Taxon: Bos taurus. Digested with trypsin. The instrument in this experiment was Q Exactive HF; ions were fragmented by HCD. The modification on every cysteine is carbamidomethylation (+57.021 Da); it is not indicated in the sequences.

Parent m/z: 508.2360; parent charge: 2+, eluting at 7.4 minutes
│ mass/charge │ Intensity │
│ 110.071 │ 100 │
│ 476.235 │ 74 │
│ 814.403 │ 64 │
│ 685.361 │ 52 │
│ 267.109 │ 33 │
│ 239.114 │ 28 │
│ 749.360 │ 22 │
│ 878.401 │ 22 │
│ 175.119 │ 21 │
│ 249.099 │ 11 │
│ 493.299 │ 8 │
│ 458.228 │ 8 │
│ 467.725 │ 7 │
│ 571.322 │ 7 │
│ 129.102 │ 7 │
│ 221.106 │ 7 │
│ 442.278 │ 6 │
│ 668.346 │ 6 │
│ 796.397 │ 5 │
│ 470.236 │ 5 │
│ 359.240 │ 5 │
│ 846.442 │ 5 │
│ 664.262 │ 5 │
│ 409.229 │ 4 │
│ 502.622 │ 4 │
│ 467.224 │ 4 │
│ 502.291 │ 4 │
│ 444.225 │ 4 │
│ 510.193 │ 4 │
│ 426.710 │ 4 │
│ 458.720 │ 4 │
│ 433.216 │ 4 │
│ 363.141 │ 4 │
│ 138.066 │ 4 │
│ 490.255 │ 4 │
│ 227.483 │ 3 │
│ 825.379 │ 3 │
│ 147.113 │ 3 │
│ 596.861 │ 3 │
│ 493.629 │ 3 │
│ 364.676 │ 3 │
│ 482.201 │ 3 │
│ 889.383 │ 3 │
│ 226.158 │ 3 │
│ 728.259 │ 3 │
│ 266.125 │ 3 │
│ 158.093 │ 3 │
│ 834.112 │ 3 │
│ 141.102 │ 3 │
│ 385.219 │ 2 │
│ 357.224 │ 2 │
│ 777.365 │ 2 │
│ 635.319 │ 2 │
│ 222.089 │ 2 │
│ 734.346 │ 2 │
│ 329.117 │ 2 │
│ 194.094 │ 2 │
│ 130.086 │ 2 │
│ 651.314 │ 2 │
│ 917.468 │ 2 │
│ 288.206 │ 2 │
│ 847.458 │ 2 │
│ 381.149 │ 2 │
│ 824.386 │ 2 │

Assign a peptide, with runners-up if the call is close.
HENEM[Oxidation]ALR (prob. 0.99)

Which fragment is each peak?
110.071 [imm. H] | 158.093 [y1-NH3] | 175.119 [y1] | 239.114 [a2] | 249.099 [b2-H2O] | 267.109 [b2] | 288.206 [y2] | 329.117 [b5^2] | 359.240 [y3] | 363.141 [b3-H2O] | 381.149 [b3] | 442.278 [y4-CH4SO] | 476.235 [prec-CH4SO^2] | 482.201 [a4] | 510.193 [b4] | 571.322 [y5-CH4SO] | 635.319 [y5] | 685.361 [y6-CH4SO] | 728.259 [b6] | 749.360 [y6] | 814.403 [y7-CH4SO] | 878.401 [y7]

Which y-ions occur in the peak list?
y1, y2, y3, y5, y6 and y7.

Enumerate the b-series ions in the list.
b2, b3, b4, b5 and b6.